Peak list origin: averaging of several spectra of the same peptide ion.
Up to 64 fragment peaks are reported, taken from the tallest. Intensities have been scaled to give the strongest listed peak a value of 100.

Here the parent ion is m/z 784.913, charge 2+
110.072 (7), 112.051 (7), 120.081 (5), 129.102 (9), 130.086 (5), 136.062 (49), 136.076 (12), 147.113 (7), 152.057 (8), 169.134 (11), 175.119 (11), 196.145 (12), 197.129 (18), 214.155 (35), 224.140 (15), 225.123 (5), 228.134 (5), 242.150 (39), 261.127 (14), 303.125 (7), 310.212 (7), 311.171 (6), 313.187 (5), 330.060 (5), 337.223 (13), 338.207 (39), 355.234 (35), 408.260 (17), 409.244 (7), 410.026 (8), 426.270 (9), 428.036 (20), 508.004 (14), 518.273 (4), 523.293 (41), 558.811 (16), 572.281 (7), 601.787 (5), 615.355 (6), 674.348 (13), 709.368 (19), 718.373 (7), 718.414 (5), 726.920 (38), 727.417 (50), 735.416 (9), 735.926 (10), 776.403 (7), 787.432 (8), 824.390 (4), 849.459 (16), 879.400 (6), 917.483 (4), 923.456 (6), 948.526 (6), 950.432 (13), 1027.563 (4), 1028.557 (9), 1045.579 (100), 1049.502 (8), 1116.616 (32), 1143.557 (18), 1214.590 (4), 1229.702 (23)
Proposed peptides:
- QLLAPVNSIS[Phospho]RYK - 55%
- QLLAPVNS[Phospho]ISRYK - 45%
Taxon: Escherichia coli
Interpreted peaks, assuming the first: 1045.579 = y9-H3PO4, 523.293 = y9-H3PO4++, 338.207 = b3-NH3, 242.150 = b2, 214.155 = a2, 355.234 = b3, 1116.616 = y10-H3PO4, 1229.702 = y11-H3PO4, 197.129 = internal PV, 1143.557 = y9, 408.260 = b4-H2O, 558.811 = y10-H3PO4++, 849.459 = y7-H3PO4, 224.140 = b2-H2O, 337.223 = b3-H2O, 136.076 = immonium Y, 169.134 = internal PV-CO, 735.926 = parent-H3PO4++, 735.416 = y6-H3PO4, 129.102 = y1-H2O, 426.270 = b4, 776.403 = parent-NH3++, 572.281 = y9++, 147.113 = y1, 409.244 = b4-NH3, 615.355 = y11-H3PO4++, 948.526 = y8-H3PO4, 311.171 = internal PVN, 130.086 = y1-NH3, 225.123 = b2-NH3, 1214.590 = y10

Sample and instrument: This sample is of Escherichia coli origin. Fragmentation mode: HCD.